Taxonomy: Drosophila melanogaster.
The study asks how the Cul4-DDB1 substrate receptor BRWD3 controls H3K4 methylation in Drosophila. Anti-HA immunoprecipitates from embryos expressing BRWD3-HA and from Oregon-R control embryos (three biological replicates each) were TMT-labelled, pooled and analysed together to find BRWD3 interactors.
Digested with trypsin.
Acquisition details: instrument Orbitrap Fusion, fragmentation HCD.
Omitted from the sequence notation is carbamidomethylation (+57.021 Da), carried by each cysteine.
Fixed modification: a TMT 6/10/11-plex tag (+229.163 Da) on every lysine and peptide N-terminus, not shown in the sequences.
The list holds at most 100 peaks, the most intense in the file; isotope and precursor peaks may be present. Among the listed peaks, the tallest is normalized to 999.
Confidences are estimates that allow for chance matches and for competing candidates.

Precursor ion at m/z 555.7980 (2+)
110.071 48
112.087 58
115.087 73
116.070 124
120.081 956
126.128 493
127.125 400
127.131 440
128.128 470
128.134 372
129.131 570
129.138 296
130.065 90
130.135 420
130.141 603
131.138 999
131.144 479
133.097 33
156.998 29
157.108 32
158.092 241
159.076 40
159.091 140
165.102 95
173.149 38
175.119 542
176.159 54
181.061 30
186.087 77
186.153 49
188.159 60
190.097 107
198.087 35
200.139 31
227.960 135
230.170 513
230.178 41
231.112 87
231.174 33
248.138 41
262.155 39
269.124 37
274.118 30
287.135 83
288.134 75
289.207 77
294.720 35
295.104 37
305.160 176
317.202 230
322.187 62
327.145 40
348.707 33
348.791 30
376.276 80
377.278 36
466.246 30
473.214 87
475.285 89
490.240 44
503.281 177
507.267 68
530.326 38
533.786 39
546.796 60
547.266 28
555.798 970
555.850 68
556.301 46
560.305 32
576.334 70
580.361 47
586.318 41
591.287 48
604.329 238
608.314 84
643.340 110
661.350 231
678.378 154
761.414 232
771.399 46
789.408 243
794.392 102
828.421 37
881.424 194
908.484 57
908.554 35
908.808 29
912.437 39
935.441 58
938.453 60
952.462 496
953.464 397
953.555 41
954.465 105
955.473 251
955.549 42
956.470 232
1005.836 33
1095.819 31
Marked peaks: 175.12 y1 +R, 322.19 y2 +F, 507.27 y4 +GQ, 608.31 y5 +T, 794.39 y6 +W, 317.20 b1 +S, 503.28 b2 +W, 604.33 b3 +T, 661.35 b4 +G, 789.41 b5 +Q, 157.11 y1-H2O, 158.09 y1-NH3, 305.16 y2-NH3, 490.24 y4-NH3, 591.29 y5-NH3, 586.32 b3-H2O, 643.34 b4-H2O, 771.40 b5-H2O, 289.21 a1, 475.29 a2, 576.33 a3, 761.41 a5, 546.80 p-H2O 2+, 555.80 p 2+, 159.08 int TG, 186.09 int GQ, 269.12 int TGQ-H2O, 287.14 int TGQ, 288.13 int WT, 473.21 int WTGQ, 112.09 R-NH3 immonium, 120.08 F immonium, 159.09 W immonium, 230.17 tag ion, 126.13 reporter ion, 127.13 reporter ion, 127.13 reporter ion, 128.13 reporter ion, 128.13 reporter ion, 129.13 reporter ion, 129.14 reporter ion, 130.14 reporter ion, 130.14 reporter ion, 131.14 reporter ion, 131.14 reporter ion, 231.17 tag ion isotope, 556.30 p 2+ isotope
Candidate sequences:
* SWTGQFR [0.99]
Modified residues: only the fixed ones
Monoisotopic mass: 1109.5821 Da
Intensity explained: 74%
Backbone bonds with an ion: 6 of 6
Source protein: Large ribosomal subunit protein uL24m (mRpL24, Q9VMY1)
Position in protein: 56-62
Taxon: Drosophila melanogaster
Precursor neutral mass: 1109.581 Da